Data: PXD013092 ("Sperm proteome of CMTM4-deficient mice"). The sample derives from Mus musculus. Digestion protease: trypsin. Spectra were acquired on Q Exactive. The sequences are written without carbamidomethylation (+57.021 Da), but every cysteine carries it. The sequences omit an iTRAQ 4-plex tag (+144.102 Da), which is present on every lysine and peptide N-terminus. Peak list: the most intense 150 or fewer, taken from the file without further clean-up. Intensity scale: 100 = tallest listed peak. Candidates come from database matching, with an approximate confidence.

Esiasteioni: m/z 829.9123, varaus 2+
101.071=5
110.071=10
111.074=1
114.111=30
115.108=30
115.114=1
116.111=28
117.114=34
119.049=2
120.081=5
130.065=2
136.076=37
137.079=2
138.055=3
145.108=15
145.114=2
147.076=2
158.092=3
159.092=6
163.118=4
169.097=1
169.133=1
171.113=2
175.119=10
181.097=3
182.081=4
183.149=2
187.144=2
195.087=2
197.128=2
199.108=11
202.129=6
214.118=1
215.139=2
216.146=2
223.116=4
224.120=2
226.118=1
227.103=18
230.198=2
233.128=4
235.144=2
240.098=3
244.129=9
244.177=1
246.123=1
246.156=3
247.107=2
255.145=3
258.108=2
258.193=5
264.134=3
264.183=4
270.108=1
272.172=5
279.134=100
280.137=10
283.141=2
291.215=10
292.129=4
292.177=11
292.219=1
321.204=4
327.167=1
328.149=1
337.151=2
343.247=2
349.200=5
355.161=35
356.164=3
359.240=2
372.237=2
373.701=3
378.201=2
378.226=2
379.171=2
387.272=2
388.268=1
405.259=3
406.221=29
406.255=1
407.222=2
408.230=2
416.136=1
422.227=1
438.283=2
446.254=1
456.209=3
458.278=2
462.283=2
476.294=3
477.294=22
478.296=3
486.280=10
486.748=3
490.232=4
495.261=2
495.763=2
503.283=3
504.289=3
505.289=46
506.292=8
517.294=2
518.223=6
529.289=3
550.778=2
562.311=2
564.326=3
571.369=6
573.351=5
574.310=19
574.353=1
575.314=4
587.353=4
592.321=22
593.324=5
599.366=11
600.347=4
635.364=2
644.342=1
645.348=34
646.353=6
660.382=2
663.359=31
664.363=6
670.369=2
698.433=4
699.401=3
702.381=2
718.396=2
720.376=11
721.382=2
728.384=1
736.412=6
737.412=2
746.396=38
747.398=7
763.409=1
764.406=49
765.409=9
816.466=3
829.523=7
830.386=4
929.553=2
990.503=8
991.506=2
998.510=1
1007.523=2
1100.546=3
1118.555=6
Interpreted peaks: y1 182.081 | y2 279.134 | y3 378.201 | b1 292.177 | b2 406.221 | b3 505.289 | b4 592.321 | b5 663.359 | b6 764.406 | b8 990.503 | b9 1118.555 | b4-H2O 574.310 | b5-H2O 645.348 | b6-H2O 746.396 | b9-H2O 1100.546 | a1 264.183 | a2 378.226 | a3 477.294 | a4 564.326 | a5 635.364 | a6 736.412 | int(VP-CO) 169.133 | int(TP-CO) 171.113 | int(TP-H2O) 181.097 | int(VP) 197.128 | int(TP) 199.108 | int(NV) 214.118 | int(PE) 227.103 | int(EQ-H2O) 240.098 | int(EQ) 258.108 | int(QY-CO) 264.134 | int(QY) 292.129 | int(TPE) 328.149 | int(PEQ-H2O) 337.151 | int(PEQ) 355.161 | int(TPEQ) 456.209 | int(PEQY) 518.223 | Q immonium 101.071 | F immonium 120.081 | Y immonium 136.076 | cleaved tag 145.108 | tag reporter 114.111 | tag reporter 115.108 | tag reporter 115.114 | tag reporter 116.111 | tag reporter 117.114 | Y immonium 13C 137.079 | y2 13C 280.137 | int(PEQ) 13C 356.164 | b2 13C 407.222 | a3 13C 478.296 | b3 13C 506.292 | b4-H2O 13C 575.314 | b4 13C 593.324 | b5-H2O 13C 646.353 | b5 13C 664.363 | a6 13C 737.412 | b6-H2O 13C 747.398 | b6 13C 765.409 | b8 13C 991.506
Best hit: FNVSATPEQYVPY
Posterior probability: 99%
Molecular formula: C75[13C]3H111N16[15N]O23 | Calculated mass: 1657.8110 Da | Bonds covered: 11 of 12 | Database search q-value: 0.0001 | Source protein: NADH dehydrogenase [ubiquinone] 1 alpha subcomplex subunit 12 (Ndufa12, Q7TMF3) | Position in protein: 115-127 | Order not fixed by the main ion series: P7-E8